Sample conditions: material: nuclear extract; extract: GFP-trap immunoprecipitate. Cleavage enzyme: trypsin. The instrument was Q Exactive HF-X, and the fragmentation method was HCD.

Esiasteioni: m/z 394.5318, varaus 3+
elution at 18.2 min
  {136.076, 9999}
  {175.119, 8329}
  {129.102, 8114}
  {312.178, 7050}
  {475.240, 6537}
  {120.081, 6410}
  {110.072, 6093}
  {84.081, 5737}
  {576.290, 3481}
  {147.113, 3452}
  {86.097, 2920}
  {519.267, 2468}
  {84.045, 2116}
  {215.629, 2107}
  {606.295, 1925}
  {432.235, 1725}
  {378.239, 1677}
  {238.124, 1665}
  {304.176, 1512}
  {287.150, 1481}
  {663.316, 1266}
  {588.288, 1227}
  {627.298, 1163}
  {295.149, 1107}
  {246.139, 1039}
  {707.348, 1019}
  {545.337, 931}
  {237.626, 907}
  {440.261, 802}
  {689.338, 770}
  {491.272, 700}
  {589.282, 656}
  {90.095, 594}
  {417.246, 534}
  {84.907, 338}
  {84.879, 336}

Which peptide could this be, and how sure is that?
FRQSSTYHR [high]

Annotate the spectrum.
84.045 imm. Q-NH3; 110.072 imm. H; 120.081 imm. F; 136.076 imm. Y; 175.119 y1+; 238.124 y3++; 287.150 b2-NH3+; 295.149 y2-NH3+; 304.176 b2+; 312.178 y2+; 432.235 b3+; 475.240 y3+; 491.272 a4+; 519.267 b4+; 576.290 y4+; 588.288 b5-H2O+; 606.295 b5+; 663.316 y5+; 689.338 b6-H2O+; 707.348 b6+

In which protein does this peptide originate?
Zinc finger and SCAN domain containing protein 4C (Zscan4c, Q80VJ6), residues 489 to 497 (shared; other genes: 7).